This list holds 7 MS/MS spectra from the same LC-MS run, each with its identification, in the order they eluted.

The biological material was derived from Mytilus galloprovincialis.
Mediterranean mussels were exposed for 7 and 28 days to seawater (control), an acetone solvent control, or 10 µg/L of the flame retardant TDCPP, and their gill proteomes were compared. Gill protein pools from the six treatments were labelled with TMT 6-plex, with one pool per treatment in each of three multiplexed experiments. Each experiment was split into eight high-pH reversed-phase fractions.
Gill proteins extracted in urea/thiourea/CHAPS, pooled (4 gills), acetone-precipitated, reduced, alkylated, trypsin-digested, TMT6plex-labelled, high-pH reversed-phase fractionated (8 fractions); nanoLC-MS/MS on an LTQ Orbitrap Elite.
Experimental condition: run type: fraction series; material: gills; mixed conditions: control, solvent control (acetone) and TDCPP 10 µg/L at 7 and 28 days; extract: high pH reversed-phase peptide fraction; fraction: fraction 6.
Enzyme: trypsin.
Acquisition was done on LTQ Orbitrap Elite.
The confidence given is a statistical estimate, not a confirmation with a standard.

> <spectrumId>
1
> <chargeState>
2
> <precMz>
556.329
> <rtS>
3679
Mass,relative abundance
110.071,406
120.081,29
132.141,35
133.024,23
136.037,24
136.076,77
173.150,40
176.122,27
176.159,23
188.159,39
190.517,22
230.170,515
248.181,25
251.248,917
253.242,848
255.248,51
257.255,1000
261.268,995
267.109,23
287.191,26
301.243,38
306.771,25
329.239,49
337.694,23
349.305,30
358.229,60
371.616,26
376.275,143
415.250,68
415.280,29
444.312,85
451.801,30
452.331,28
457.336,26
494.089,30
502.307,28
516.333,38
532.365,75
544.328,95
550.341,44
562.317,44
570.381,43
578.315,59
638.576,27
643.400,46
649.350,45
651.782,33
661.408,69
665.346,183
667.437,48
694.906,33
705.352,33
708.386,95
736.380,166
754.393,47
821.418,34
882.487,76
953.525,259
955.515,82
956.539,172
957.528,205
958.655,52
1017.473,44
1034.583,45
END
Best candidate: [TMT6plex]-GGAFSSK[TMT6plex]
Match probability: 0.90
Modified residues: a TMT 6/10/11-plex tag on the N-terminus and a TMT 6/10/11-plex tag on K7
Chemical formula: C44[13C]8H84N10[15N]2O14
From protein: Connector enhancer of kinase suppressor of ras 2 (MGAL_10B092190A, A0A8B6CGA2)
Fragment ions: Imm-F at 120.08; whole tag at 230.17; b1 at 287.19; y1 at 376.28; b3 at 415.25; y3 at 550.34; b4 at 562.32; b5 at 649.35; a6 at 708.39; b6 at 736.38

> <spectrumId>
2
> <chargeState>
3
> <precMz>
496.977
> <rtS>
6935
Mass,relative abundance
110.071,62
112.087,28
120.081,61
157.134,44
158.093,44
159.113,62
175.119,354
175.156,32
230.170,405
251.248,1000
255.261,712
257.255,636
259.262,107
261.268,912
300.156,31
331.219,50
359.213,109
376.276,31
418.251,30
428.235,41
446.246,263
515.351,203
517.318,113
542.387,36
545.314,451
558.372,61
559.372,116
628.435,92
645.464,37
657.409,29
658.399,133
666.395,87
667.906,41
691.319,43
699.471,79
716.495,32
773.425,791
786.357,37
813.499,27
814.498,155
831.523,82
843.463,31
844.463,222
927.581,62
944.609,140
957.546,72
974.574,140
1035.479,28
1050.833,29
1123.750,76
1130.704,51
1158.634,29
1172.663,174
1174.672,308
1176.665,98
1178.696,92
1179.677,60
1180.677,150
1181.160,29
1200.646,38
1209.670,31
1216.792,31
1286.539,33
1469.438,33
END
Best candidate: [TMT6plex]-ESVLDALK[TMT6plex]R
Match probability: 0.99
Modified residues: a TMT 6/10/11-plex tag on the N-terminus and a TMT 6/10/11-plex tag on K8
Chemical formula: C60[13C]8H119N15[15N]2O19
From protein: Adenosylhomocysteinase (MGAL_10B038663, A0A8B6G4Q1)
Fragment ions: Imm-R-NH3 at 112.09; y1-NH3 at 158.09; y1 at 175.12; whole tag at 230.17; internal LDA at 300.16; a1 at 331.22; b1 at 359.21; a2 at 418.25; b2-H2O at 428.24; b2 at 446.25; y2-NH3 at 515.35; a3 at 517.32; internal ALK[TMT6plex] at 542.39; b3 at 545.31; y3-NH3 at 628.44; y3 at 645.46; b4 at 658.40; y4-NH3 at 699.47; y4 at 716.50; b5 at 773.43; y5-NH3 at 814.50; y5 at 831.52; b6 at 844.46; y6-NH3 at 927.58; y6 at 944.61; b7 at 957.55; y8 at 1130.70

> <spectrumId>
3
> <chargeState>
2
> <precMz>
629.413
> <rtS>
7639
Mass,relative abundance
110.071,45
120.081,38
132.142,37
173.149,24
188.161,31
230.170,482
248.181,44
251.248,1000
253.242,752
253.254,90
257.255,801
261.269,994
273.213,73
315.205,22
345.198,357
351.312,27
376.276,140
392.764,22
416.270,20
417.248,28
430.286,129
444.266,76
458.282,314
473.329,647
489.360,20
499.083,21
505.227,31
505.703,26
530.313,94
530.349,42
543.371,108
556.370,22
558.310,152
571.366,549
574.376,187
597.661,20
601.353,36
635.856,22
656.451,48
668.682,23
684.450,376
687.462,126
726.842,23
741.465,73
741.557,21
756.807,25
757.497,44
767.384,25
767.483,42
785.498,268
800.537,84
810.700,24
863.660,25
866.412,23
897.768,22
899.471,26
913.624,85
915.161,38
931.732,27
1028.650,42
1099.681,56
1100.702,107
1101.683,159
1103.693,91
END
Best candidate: [TMT6plex]-DLLLTPK[TMT6plex]
Match probability: 0.98
Modified residues: a TMT 6/10/11-plex tag on the N-terminus and a TMT 6/10/11-plex tag on K7
Chemical formula: C53[13C]8H106N10[15N]2O15
Fragment ions: whole tag at 230.17; b1 at 345.20; y1 at 376.28; a2 at 430.29; b2 at 458.28; y2 at 473.33; a3 at 543.37; y3-H2O at 556.37; b3 at 571.37; y3 at 574.38; a4 at 656.45; b4 at 684.45; y4 at 687.46; b5-H2O at 767.48; b5 at 785.50; y5 at 800.54; y6 at 913.62

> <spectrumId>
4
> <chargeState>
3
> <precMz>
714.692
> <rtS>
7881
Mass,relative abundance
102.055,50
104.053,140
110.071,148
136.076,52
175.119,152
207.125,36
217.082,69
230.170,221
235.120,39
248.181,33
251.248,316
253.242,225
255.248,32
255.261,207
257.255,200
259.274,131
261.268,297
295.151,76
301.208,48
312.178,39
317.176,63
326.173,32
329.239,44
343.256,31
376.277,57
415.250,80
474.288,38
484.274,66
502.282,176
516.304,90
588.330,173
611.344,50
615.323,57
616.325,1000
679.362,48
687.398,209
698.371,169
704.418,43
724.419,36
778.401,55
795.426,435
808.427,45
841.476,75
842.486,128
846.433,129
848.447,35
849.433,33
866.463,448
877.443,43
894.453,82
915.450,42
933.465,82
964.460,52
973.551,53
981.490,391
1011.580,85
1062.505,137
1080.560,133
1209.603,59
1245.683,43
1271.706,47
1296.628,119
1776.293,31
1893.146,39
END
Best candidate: [TMT6plex]-ANSNVMSEVDAPSWLHR
Match probability: 0.99
Modified residues: a TMT 6/10/11-plex tag on the N-terminus
Chemical formula: C89[13C]4H145N26[15N]O29S
Fragment ions: Imm-E at 102.06; Imm-M at 104.05; Imm-H at 110.07; y1 at 175.12; internal SE at 217.08; whole tag at 230.17; y2-NH3 at 295.15; b1 at 301.21; y2 at 312.18; b2 at 415.25; a3 at 474.29; b3-H2O at 484.27; b3 at 502.28; a4 at 588.33; y4 at 611.34; b4 at 616.33; y5 at 698.37; y6-NH3 at 778.40; y6 at 795.43; b6 at 846.43; y7-H2O at 848.45; y7-NH3 at 849.43; y7 at 866.46; b7-H2O at 915.45; b7 at 933.47; y8-NH3 at 964.46; y8 at 981.49; b8 at 1062.51; y9 at 1080.56; y10 at 1209.60; y11 at 1296.63

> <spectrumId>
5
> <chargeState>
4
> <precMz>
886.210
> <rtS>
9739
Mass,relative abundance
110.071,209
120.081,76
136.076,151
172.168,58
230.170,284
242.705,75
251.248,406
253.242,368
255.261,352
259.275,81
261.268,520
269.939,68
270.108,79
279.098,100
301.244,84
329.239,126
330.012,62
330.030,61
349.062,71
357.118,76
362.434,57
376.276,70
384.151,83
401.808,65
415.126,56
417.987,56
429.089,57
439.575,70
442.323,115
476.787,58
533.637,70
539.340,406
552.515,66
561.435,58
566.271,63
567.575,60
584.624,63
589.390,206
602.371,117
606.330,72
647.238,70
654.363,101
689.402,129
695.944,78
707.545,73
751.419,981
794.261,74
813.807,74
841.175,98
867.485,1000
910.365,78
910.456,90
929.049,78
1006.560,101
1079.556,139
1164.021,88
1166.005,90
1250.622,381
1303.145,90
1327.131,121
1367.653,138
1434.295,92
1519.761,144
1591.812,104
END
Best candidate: [TMT6plex]-VLFYDPDGNILDQYK[TMT6plex]NENGHPDYK[TMT6plex]
Match probability: 0.90
Modified residues: a TMT 6/10/11-plex tag on the N-terminus, a TMT 6/10/11-plex tag on K15 and a TMT 6/10/11-plex tag on K24
Chemical formula: C153[13C]12H244N35[15N]3O48
Fragment ions: Imm-H at 110.07; Imm-F at 120.08; Imm-Y at 136.08; whole tag at 230.17; internal PDG at 270.11; internal YD at 279.10; a1 at 301.24; b1 at 329.24; y1 at 376.28; internal PDGN at 384.15; b2 at 442.32; y2 at 539.34; b3 at 589.39; y3 at 654.36; y4 at 751.42; b5 at 867.49; b7 at 1079.56; b9 at 1250.62; b12 at 1591.81

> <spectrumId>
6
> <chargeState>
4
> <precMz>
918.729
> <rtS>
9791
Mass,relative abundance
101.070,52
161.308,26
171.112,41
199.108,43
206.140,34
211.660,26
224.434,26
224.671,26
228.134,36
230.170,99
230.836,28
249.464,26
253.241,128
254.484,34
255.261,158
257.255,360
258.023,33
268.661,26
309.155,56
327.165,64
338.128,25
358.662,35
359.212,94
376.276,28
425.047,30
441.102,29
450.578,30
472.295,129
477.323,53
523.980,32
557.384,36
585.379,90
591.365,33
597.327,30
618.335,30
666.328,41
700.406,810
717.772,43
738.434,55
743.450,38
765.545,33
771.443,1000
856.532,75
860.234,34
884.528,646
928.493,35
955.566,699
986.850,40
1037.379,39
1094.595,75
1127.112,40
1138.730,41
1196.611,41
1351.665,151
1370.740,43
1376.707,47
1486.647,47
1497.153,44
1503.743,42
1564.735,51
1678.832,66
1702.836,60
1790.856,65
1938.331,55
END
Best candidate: [TMT6plex]-ELIDAIAPTQC[Carbamidomethyl]GNLNLPDRPC[Carbamidomethyl]PTGTFNTK[TMT6plex]
Match probability: 0.90
Modified residues: a TMT 6/10/11-plex tag on the N-terminus, carbamidomethylation on C11, carbamidomethylation on C21 and a TMT 6/10/11-plex tag on K29
Chemical formula: C153[13C]8H261N41[15N]2O50S2
From protein: Uncharacterized protein (MGAL_10B025067, A0A8B6BE56)
Fragment ions: Imm-Q at 101.07; internal PT-CO at 171.11; internal PT at 199.11; internal NL at 228.13; whole tag at 230.17; internal PTQ-H2O at 309.16; internal PTQ at 327.17; b1 at 359.21; y1 at 376.28; b2 at 472.30; y2 at 477.32; a3 at 557.38; b3 at 585.38; y3 at 591.37; b4 at 700.41; y4 at 738.43; a5 at 743.45; b5 at 771.44; a6 at 856.53; b6 at 884.53; b7 at 955.57; y8 at 1094.60; y13-NH3 at 1702.84

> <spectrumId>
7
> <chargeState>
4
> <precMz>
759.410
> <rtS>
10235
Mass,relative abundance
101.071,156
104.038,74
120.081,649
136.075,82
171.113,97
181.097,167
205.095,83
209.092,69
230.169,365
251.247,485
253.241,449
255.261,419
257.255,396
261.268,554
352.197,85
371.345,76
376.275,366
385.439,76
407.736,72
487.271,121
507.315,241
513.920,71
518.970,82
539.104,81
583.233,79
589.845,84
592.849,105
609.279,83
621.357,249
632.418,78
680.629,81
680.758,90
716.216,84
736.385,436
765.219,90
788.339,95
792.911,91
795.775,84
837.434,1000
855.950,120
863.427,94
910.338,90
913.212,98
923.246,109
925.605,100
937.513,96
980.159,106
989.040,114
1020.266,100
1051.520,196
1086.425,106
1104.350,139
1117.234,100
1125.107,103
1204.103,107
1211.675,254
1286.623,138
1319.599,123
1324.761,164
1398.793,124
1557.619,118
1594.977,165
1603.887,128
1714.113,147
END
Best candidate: [TMT6plex]-AADK[TMT6plex]GYFIQPTVFSDVTDNMK[TMT6plex]
Match probability: 0.90
Modified residues: a TMT 6/10/11-plex tag on the N-terminus, a TMT 6/10/11-plex tag on K4 and a TMT 6/10/11-plex tag on K21
Chemical formula: C129[13C]12H219N28[15N]3O40S
From protein: aldehyde dehydrogenase (NAD(+)) (MGAL_10B092380B, A0A8B6DV58)
Fragment ions: Imm-Q at 101.07; Imm-F at 120.08; Imm-Y at 136.08; whole tag at 230.17; y1 at 376.28; b3 at 487.27; y2 at 507.32; y3 at 621.36; y4 at 736.39; y5 at 837.43; y7 at 1051.52; b7 at 1211.68; b8 at 1324.76